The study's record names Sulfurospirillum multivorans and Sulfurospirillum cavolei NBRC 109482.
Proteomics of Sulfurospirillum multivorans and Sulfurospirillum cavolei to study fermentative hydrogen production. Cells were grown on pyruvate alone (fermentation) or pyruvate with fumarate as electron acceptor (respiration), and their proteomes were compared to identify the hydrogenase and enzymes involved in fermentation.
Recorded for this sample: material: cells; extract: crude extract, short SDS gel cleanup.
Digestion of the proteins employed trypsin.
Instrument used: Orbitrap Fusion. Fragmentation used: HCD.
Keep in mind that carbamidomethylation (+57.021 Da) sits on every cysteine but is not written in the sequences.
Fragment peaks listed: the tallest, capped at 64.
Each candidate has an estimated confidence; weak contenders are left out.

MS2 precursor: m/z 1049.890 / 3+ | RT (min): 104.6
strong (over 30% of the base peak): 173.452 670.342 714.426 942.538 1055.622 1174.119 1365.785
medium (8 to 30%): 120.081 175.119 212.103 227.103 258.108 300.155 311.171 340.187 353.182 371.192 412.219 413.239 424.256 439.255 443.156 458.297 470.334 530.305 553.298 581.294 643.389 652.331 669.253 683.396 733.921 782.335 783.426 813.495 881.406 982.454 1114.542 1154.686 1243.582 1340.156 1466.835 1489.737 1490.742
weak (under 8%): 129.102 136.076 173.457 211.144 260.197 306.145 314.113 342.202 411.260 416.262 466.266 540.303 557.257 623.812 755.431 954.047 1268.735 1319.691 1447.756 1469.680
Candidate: EQLLDAIW(ox)EEPELVTPNVIEVAINQIR
Match probability: 75%
Precursor neutral mass: 3146.648 Da
Fragment assignments: [(175.119, "y1"), (416.262, "y3"), (530.305, "y4"), (643.389, "y5"), (714.426, "y6"), (813.495, "y7"), (942.538, "y8"), (1055.622, "y9"), (1154.686, "y10"), (1268.735, "y11"), (1365.785, "y12"), (683.396, "y12(2+)"), (1466.835, "y13"), (733.921, "y13(2+)"), (258.108, "b2"), (371.192, "b3"), (670.342, "b6"), (783.426, "b7"), (1114.542, "b9"), (1243.582, "b10"), (1469.680, "b12"), (1174.119, "y20-18(2+)"), (353.182, "b3-18"), (466.266, "b4-18"), (581.294, "b5-18"), (652.331, "b6-18"), (755.431, "a7"), (212.103, "internal PN"), (227.103, "internal EP"), (300.155, "internal LDA"), (311.171, "internal PNV"), (340.187, "internal PEL"), (342.202, "internal LLD"), (411.260, "internal LVTP"), (412.219, "internal VTPN"), (413.239, "internal LLDA"), (424.256, "internal PNVI"), (439.255, "internal PELV"), (540.303, "internal PELVT"), (553.298, "internal PNVIE")]